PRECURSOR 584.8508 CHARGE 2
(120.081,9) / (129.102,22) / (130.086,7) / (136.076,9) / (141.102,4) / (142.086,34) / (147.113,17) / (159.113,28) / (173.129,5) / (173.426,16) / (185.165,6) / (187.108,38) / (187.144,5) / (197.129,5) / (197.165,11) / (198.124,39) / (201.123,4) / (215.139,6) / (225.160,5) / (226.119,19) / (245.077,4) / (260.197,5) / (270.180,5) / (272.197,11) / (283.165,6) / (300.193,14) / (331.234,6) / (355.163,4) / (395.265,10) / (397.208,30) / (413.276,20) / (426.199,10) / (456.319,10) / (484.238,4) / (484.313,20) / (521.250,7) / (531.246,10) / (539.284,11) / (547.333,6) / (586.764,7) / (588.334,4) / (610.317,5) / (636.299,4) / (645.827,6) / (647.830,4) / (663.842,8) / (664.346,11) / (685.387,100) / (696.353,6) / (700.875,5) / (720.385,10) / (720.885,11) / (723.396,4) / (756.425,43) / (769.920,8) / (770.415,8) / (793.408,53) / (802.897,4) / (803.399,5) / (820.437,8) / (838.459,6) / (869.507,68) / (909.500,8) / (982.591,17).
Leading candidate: K[Carboxymethyl]LLAPGAEAIK, moderate
Measured neutral mass: 1167.687 Da
Peak labels: 129.10 (y1-18), 130.09 (y1-17), 147.11 (y1), 159.11 (a1), 226.12 (internal APG), 260.20 (y2), 272.20 (a2), 283.17 (b2-17), 300.19 (b2), 331.23 (y3), 355.16 (internal PGAE), 395.27 (b3-18), 413.28 (b3), 426.20 (internal PGAEA), 456.32 (a4), 484.31 (b4), 539.28 (internal PGAEAI), 588.33 (y6), 685.39 (y7), 756.43 (y8), 838.46 (b8), 869.51 (y9), 909.50 (b9), 982.59 (y10)

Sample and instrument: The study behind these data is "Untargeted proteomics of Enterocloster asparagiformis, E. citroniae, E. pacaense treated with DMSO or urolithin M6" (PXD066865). Enzyme: trypsin. Data were collected on Orbitrap Fusion.